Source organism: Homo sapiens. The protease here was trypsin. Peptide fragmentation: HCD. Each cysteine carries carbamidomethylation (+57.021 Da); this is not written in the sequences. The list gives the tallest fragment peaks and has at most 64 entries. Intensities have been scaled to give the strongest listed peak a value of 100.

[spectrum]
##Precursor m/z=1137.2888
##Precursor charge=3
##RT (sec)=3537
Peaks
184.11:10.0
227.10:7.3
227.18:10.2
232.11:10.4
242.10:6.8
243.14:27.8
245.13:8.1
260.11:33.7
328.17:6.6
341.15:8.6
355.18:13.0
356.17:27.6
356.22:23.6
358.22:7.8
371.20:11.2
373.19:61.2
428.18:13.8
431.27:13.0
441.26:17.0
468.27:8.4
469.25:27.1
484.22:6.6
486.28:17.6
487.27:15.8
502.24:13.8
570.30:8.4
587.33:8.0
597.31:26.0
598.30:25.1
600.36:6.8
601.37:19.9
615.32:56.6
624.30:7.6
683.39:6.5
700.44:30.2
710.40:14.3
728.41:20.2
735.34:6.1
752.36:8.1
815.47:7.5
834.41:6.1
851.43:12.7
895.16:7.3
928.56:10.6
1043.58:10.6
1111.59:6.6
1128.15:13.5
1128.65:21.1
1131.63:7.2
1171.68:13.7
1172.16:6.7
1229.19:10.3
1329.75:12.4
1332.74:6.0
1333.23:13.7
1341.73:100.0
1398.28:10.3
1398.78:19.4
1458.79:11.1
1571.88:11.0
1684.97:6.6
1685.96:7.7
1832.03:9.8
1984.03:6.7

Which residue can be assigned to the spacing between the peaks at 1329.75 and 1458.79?
With a residue mass of 129.04, glutamate (E) matches the gap of 129.04.

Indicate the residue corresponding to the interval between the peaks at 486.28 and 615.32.
Gap: 129.04 | Match: glutamate (E) | Residue mass: 129.04

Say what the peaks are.
y4+ at 431.27 | y6+ at 601.37 | y7+ at 700.44 | y8+ at 815.47 | y9+ at 928.56 | y10+ at 1043.58 | y11+ at 1171.68 | y13+ at 1329.75 | y14+ at 1458.79 | y15+ at 1571.88 | y16+ at 1684.97 | y17+ at 1832.03 | y22++ at 1128.15 | y26++ at 1341.73 | y27++ at 1398.28 | b2+ at 260.11 | b3+ at 373.19 | b4+ at 486.28 | b5+ at 615.32 | b6+ at 728.41 | y26-NH3++ at 1333.23 | b2-H2O+ at 242.10 | b3-H2O+ at 355.18 | b3-NH3+ at 356.17 | b4-H2O+ at 468.27 | b4-NH3+ at 469.25 | b5-H2O+ at 597.31 | b5-NH3+ at 598.30 | b6-H2O+ at 710.40 | a2+ at 232.11 | a5+ at 587.33 | int PE at 227.10 | int LL at 227.18 | int LE at 243.14 | int ML at 245.13 | int PEN at 341.15 | int LLE at 356.22 | int MLL at 358.22 | int PENS at 428.18 | int MLLE at 487.27 | int PENSPV at 624.30 | y22++ M+1 at 1128.65 | y27++ M+1 at 1398.78 | y16+ M+1 at 1685.96

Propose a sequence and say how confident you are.
QMLLEIPENSPVGAVFLLESAKDLDVGINAVK (99%)

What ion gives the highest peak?
The peak at m/z 1341.73 belongs to y26++, i.e. the last 26 residues (PENSPVGAVFLLESAKDLDVGINAVK), charge 2+.

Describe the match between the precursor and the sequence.
Theoretical m/z = 1137.2811, thus error = +6.8 ppm.